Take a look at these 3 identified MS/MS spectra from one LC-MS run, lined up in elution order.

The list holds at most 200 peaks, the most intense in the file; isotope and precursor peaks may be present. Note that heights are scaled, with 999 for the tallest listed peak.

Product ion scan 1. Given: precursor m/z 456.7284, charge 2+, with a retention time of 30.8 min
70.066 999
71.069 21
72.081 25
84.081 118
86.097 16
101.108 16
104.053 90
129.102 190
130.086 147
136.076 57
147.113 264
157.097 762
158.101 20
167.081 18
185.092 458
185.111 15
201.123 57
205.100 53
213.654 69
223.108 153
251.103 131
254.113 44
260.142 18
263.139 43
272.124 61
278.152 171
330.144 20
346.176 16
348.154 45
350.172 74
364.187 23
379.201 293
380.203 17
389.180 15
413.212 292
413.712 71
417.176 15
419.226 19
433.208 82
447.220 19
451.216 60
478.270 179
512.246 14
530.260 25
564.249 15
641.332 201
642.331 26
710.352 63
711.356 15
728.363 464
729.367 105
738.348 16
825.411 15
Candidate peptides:
#1 SPSYVTMK | high, 99%
From protein: Reelin (DPMN_131701, A0A9D4FR46)
Protein positions: 1441-1448
Measured neutral mass: 911.442 Da
Residues the ladder does not order: none
Explained peaks:
  70.066 imm. P
  71.069 imm. P 13C
  72.081 imm. V
  84.081 imm. K-NH3
  101.108 imm. K
  104.053 imm. M
  129.102 y1-H2O
  130.086 y1-NH3
  136.076 imm. Y
  147.113 y1
  157.097 a2
  158.101 a2 13C
  167.081 b2-H2O
  185.092 b2
  201.123 internal-VT
  223.108 internal-SY-CO
  251.103 internal-SY
  254.113 b3-H2O
  260.142 y2-H2O
  263.139 internal-YV
  272.124 b3
  278.152 y2
  330.144 internal-PSY-H2O
  346.176 internal-YVT-H2O
  348.154 internal-PSY
  350.172 internal-SYV
  364.187 internal-YVT
  379.201 y3
  380.203 y3 13C
  413.212 y7²⁺
  413.712 y7²⁺ 13C
  417.176 b4-H2O
  447.220 internal-PSYV
  451.216 internal-SYVT
  478.270 y4
  641.332 y5
  642.331 y5 13C
  710.352 y6-H2O
  711.356 y6-H2O 13C
  728.363 y6
  729.367 y6 13C
  825.411 y7

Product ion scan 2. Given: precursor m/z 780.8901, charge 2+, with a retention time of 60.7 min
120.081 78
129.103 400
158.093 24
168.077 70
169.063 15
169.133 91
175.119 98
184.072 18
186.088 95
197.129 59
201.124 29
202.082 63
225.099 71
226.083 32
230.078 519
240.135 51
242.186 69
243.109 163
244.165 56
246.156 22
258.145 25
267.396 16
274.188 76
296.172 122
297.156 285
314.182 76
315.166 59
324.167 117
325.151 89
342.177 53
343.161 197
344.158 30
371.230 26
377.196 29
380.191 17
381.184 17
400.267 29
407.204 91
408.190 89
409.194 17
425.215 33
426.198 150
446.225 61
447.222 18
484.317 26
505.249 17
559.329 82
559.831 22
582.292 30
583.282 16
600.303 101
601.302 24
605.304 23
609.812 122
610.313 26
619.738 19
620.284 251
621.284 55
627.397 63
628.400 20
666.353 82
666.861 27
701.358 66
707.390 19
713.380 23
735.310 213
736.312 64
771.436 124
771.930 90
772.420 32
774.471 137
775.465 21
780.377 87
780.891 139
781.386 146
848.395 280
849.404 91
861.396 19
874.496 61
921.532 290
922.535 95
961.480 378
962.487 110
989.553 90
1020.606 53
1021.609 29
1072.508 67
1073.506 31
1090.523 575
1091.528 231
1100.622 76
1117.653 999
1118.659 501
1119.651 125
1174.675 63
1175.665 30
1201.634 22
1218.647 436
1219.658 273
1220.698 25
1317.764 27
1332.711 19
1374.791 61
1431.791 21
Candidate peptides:
#1 NDIKELLDNEMAR | high, 99%
From protein: C-type lectin domain-containing protein (DPMN_120868, A0A9D4GPR0)
Protein positions: 129-141
Measured neutral mass: 1559.766 Da
Residues the ladder does not order: N1-D2, N9-E10
Explained peaks:
  158.093 y1-NH3
  175.119 y1
  202.082 a2
  230.078 b2
  246.156 y2
  315.166 a3
  325.151 b3-H2O
  343.161 b3
  371.230 internal-IKE
  377.196 y3
  484.317 internal-IKEL
  582.292 b5-H2O
  600.303 b5
  601.302 b5 13C
  609.812 y10²⁺
  610.313 y10²⁺ 13C
  620.284 y5
  621.284 y5 13C
  666.353 y11²⁺
  666.861 y11²⁺ 13C
  713.380 b6
  735.310 y6
  736.312 y6 13C
  780.891 parent²⁺
  781.386 parent²⁺ 13C
  848.395 y7
  849.404 y7 13C
  961.480 y8
  962.487 y8 13C
  1072.508 y9-H2O
  1073.506 y9-H2O 13C
  1090.523 y9
  1091.528 y9 13C
Probable co-eluting peptide: QGGVTPVFFNIRPK (2+), giving b2 186.088, b3 243.109, y2 244.165, b4 342.177, y3 400.267, y5 627.397, y7 921.532, y8 1020.606, y9 1117.653, y11 1317.764, y12 1374.791

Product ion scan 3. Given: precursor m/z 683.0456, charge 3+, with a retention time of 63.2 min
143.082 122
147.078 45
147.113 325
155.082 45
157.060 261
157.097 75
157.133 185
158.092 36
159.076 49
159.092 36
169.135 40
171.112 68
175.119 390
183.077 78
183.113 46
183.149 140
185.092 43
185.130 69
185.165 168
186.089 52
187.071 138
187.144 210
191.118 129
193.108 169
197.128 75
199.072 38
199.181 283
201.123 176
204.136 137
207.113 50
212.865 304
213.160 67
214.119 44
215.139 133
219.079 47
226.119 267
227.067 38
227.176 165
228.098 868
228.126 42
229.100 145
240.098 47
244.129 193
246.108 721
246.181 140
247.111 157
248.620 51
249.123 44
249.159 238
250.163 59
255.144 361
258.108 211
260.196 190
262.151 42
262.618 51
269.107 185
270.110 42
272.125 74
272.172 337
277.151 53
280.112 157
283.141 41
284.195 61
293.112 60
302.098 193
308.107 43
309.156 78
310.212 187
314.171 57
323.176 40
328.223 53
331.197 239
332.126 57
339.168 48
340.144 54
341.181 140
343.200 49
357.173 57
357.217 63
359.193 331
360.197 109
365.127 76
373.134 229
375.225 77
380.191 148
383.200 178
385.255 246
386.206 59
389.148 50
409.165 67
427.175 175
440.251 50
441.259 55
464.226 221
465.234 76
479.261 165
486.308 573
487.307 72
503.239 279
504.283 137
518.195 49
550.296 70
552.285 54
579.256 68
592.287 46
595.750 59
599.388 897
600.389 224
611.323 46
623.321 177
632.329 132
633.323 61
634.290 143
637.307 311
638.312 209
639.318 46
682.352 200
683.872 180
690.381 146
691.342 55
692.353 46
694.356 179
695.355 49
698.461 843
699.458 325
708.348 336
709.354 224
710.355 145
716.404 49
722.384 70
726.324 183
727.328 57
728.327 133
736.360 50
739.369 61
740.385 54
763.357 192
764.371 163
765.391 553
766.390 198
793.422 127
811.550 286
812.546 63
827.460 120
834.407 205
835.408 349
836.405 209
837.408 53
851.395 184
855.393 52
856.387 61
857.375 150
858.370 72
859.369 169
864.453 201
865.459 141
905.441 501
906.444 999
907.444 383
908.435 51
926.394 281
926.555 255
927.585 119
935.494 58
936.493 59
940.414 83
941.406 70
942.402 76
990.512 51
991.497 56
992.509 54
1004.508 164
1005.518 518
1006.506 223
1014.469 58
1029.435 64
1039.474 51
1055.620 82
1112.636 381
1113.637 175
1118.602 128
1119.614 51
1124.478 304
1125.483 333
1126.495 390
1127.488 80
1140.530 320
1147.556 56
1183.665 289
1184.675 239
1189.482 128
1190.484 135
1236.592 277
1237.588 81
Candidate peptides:
#1 AADKPPNAVAGEDIVITLPR | high, 99%
Measured neutral mass: 2046.115 Da
Residues the ladder does not order: P5-N7
Explained peaks:
  143.082 b2
  158.092 y1-NH3
  175.119 y1
  185.092 b4-NH3²⁺
  240.098 b3-H2O
  255.144 y2-NH3
  258.108 b3
  272.172 y2
  283.141 internal-PNA
  302.098 internal-GED
  309.156 internal-PPN
  310.212 internal-ITL-H2O
  328.223 internal-ITL
  339.168 b7-NH3²⁺
  341.181 internal-DKP
  373.134 internal-AGED
  380.191 internal-PPNA
  383.200 b8²⁺
  385.255 y3
  386.206 b4
  479.261 internal-PPNAV
  486.308 y4
  487.307 y4 13C
  550.296 internal-PPNAVA
  552.285 b12-H2O²⁺
  599.388 y5
  600.389 y5 13C
  694.356 b7
  695.355 b7 13C
  698.461 y6
  699.458 y6 13C
  765.391 b8
  766.390 b8 13C
  811.550 y7
  812.546 y7 13C
  864.453 b9
  865.459 b9 13C
  926.555 y8
  935.494 b10
  936.493 b10 13C
  1055.620 y9
  1112.636 y10
  1113.637 y10 13C
  1183.665 y11
  1184.675 y11 13C
  1236.592 b13
  1237.588 b13 13C
Probable co-eluting peptide: HMASPLAM[Oxidation]PSM[Oxidation]MFDSMAR (3+), giving b2 269.107, b3 340.144, b4 427.175, y4 464.226, y5 579.256, b7 708.348, y6 726.324, b8 855.393, b10 1039.474

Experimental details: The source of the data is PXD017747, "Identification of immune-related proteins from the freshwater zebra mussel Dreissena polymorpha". The sample originates from Dreissena polymorpha. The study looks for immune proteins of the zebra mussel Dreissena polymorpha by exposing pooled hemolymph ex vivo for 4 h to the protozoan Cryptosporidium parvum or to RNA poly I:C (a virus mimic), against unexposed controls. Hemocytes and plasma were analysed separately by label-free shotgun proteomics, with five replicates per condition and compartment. The sample was digested using trypsin. Data were collected on Q Exactive HF.